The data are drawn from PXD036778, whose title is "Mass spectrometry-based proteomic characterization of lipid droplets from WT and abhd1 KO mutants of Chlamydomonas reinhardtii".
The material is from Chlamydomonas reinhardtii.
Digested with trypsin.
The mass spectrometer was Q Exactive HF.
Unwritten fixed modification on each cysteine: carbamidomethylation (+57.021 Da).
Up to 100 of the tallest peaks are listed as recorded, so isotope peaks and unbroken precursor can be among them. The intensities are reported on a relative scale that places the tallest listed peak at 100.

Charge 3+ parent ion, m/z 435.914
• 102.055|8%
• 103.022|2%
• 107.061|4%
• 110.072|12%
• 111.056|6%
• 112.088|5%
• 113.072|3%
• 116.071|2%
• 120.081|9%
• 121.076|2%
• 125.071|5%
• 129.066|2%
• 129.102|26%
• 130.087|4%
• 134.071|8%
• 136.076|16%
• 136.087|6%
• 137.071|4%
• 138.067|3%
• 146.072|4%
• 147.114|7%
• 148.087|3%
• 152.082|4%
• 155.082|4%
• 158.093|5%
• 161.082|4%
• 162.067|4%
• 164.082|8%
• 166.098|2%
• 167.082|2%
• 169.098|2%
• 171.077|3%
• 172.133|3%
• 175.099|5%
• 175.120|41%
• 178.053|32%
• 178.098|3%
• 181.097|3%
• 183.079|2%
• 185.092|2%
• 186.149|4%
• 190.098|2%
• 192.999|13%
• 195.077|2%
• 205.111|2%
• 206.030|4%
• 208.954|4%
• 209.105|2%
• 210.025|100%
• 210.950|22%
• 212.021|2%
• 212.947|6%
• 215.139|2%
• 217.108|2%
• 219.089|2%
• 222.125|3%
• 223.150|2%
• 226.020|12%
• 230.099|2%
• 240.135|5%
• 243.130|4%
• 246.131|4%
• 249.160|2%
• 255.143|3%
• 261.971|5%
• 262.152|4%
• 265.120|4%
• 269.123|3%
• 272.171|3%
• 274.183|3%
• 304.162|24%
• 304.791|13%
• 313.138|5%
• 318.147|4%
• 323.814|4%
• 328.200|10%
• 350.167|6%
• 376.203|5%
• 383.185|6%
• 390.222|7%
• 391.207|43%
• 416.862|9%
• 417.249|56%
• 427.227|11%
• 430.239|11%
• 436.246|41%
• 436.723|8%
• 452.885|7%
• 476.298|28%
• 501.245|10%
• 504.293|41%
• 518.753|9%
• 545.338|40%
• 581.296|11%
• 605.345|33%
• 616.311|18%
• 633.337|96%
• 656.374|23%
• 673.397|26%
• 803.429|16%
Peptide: RAYLEQKLER (0.99)
Elemental formula: C57H96N18O17; Calculated monoisotopic mass: 1304.7201 Da; Explained intensity: 47%; Cleavages seen: 7 of 9; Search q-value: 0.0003; Protein: Betaine lipid synthase (BTA1, Q6DN05); Precursor neutral mass: 1304.720 Da; Stretches of unproven order: R1-Y3
Interpreted peaks: b5 at 633.337, y3 at 417.249, b3 at 391.207, b4 at 504.293, y1 at 175.120, y4 at 545.338, a5 at 605.345, a4 at 476.298, y5 at 673.397, y2 at 304.162, y5-NH3 at 656.374, b5-NH3 at 616.311, imm. Y at 136.076, prec-NH3^3 at 430.239, y5-H2O^2 at 328.200, imm. E at 102.055, y1-NH3 at 158.093, imm. R-NH3 at 112.088